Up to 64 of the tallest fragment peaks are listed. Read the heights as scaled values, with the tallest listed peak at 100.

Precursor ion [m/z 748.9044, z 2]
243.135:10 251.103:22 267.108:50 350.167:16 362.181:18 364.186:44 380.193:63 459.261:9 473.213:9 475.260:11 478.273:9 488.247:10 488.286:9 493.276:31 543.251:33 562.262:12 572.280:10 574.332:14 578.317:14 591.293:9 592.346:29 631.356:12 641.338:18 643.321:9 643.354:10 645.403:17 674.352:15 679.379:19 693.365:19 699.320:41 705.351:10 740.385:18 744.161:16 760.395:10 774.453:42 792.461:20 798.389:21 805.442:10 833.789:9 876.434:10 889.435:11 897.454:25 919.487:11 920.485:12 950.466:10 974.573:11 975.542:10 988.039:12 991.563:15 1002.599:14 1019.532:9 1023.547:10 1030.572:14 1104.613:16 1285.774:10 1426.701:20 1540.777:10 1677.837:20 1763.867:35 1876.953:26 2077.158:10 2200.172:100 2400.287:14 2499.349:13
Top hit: SYIITGGLGGFGLEL
Match confidence: likely
Precursor neutral mass: 1495.794 Da
Labelled peaks:
243.135 10 y2-H2O
251.103 22 b2
267.108 50 unknown
350.167 16 unknown
362.181 18 unknown
364.186 44 b3
380.193 63 unknown
459.261 9 b4-H2O
473.213 9 unknown
475.260 11 unknown
478.273 9 unknown
488.247 10 unknown
488.286 9 unknown
493.276 31 unknown
543.251 33 unknown
562.262 12 unknown
572.280 10 unknown
574.332 14 unknown
578.317 14 b5
591.293 9 unknown
592.346 29 unknown
631.356 12 unknown
641.338 18 unknown
643.321 9 unknown
643.354 10 unknown
645.403 17 unknown
674.352 15 b7-H2O
679.379 19 unknown
693.365 19 unknown
699.320 41 unknown
705.351 10 unknown
740.385 18 prec-NH3(2+)
744.161 16 unknown
760.395 10 unknown
774.453 42 unknown
792.461 20 unknown
798.389 21 unknown
805.442 10 b8
833.789 9 unknown
876.434 10 unknown
889.435 11 unknown
897.454 25 unknown
919.487 11 b10
920.485 12 b10 M+1
950.466 10 unknown
974.573 11 unknown
975.542 10 unknown
988.039 12 unknown
991.563 15 unknown
1002.599 14 unknown
1019.532 9 unknown
1023.547 10 unknown
1030.572 14 unknown
1104.613 16 unknown
1285.774 10 unknown
1426.701 20 unknown
1540.777 10 unknown
1677.837 20 unknown
1763.867 35 unknown
1876.953 26 unknown
2077.158 10 unknown
2200.172 100 unknown
2400.287 14 unknown
2499.349 13 unknown

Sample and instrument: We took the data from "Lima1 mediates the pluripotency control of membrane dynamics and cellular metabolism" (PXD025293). The sample derives from Mus musculus. The sample: treatment: proximity-dependent biotinylation of Lima1 interactors; extract: anti-biotin antibody enrichment of biotinylated peptides. Enzymatic digestion was performed using trypsin. The instrument used was timsTOF Pro. The software merged each recognised isotope cluster into one peak at charge 1.